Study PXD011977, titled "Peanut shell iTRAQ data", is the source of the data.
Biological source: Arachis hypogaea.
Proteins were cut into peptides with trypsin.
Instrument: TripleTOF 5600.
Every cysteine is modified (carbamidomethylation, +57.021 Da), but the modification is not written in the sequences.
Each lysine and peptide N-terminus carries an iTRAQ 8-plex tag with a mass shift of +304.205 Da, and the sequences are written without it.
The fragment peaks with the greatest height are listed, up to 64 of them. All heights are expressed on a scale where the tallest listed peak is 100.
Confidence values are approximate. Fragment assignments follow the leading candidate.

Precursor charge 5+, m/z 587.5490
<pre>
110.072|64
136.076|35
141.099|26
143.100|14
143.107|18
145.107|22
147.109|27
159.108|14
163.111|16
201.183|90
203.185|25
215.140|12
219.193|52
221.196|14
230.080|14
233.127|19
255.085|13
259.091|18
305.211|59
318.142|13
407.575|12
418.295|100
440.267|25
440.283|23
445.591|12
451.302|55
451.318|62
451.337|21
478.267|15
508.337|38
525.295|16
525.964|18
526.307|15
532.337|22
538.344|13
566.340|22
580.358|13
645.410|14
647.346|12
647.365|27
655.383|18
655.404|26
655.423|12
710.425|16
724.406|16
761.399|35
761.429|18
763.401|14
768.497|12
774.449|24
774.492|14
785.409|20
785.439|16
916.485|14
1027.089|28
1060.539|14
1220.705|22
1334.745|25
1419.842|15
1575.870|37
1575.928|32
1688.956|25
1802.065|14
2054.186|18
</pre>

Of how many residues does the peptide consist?
It has 17 residues.

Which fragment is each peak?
{"Imm-H": 110.07, "y1": 451.32, "cleaved tag": 305.21, "y2": 508.34, "b8": 1575.93, "b12(2+)": 1027.09, "y3": 655.40, "b9": 1688.96, "b6": 1334.75, "b5": 1220.71, "b8(3+)": 525.96, "b10": 1802.07, "y4": 768.50, "b5(3+)": 407.58, "b6(3+)": 445.59}

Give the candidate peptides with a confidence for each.
1. RKPDDNLQLLHNILFGK | 99%

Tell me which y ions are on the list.
y1, y2, y3 and y4.

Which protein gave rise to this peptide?
DEK-C domain-containing protein (Ahy_B08g089021, A0A444XWG3), residues 228 to 244.

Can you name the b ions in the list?
b5, b6, b8, b9, b10 and b12.